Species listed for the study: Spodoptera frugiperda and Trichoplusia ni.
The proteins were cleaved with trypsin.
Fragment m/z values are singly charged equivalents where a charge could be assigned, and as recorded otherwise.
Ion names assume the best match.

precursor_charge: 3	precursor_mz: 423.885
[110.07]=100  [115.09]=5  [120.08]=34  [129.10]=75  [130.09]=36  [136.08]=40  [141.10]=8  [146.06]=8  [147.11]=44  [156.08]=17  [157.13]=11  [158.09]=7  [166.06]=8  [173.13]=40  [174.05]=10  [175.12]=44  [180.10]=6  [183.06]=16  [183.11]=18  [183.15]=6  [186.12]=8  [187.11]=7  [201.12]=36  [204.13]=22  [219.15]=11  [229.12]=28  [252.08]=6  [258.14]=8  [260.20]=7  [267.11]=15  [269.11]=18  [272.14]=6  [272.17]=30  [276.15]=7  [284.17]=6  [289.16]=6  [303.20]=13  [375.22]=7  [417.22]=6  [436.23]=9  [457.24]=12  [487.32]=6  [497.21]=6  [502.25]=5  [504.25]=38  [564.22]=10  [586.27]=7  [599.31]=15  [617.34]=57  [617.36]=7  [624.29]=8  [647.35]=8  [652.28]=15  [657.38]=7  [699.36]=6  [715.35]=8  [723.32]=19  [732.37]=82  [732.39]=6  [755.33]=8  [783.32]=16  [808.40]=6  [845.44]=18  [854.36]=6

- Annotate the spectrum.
  147.11 -> y1 +K; 204.13 -> y2 +G; 303.20 -> y3 +V; 487.32 -> y5 +AI; 269.11 -> b2 +MH; 783.32 -> b6; 854.36 -> b7 +A; 129.10 -> y1-H2O; 130.09 -> y1-NH3; 186.12 -> y2-H2O; 187.11 -> y2-NH3; 755.33 -> a6; 110.07 -> immonium H; 120.08 -> immonium F

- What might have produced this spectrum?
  {"MHEFTHAIVGK": 0.99}

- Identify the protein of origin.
  N(G),N(G)-dimethylarginine dimethylaminohydrolase 1 (LOC118264146, A0A2H1WSA6, Spodoptera frugiperda), residues 5 to 15.

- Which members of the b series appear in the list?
  b2, b6 and b7.

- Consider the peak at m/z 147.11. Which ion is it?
  The ion y1 accounts for m/z 147.11: the last residue (K), charge 1+.

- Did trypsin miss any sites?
  Missed cleavages: none.